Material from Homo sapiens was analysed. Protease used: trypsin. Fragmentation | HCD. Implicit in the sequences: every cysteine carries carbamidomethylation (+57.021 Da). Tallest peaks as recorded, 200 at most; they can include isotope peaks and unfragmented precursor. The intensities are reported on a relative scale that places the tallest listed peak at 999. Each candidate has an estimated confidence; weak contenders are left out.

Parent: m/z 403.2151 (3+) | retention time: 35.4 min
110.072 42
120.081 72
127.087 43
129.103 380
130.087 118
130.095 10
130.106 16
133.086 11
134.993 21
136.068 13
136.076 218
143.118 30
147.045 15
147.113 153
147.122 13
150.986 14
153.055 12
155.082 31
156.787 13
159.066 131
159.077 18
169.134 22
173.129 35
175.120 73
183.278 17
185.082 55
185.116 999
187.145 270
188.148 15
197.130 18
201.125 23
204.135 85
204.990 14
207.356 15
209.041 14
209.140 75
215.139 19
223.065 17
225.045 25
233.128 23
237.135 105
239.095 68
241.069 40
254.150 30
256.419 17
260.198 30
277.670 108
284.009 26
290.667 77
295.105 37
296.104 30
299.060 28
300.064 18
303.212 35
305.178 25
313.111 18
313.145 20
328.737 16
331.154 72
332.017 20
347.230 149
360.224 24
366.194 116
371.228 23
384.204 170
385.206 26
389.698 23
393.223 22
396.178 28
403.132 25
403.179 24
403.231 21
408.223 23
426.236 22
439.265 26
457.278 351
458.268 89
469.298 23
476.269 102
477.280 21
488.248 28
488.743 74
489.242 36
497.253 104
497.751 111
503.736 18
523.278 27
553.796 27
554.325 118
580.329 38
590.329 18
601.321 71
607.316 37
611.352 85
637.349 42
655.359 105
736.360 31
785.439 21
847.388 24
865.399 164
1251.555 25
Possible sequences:
1) TLKEEMESLK | 0.99
Theoretical neutral mass: 1206.6166 Da
Error: +5.7 ppm
Share of listed intensity explained: 32%
Protein match: CTTNBP2 N-terminal-like protein (CTTNBP2NL, Q9P2B4)
Neutral mass: 1206.623 Da
Marked peaks: 129.103 y1-H2O, 130.087 y1-NH3, 130.106 y1-H2O 13C, 147.113 y1, 187.145 a2, 188.148 a2 13C, 197.130 b2-H2O, 215.139 b2, 260.198 y2, 347.230 y3, 371.228 int(LKE), 458.268 y4-H2O, 476.269 y4, 488.248 y8-H2O^2, 488.743 y8-NH3^2, 489.242 y8-NH3^2 13C, 497.253 y8^2, 497.751 y8^2 13C, 553.796 y9^2, 601.321 b5, 607.316 y5, 736.360 y6, 847.388 y7-H2O, 865.399 y7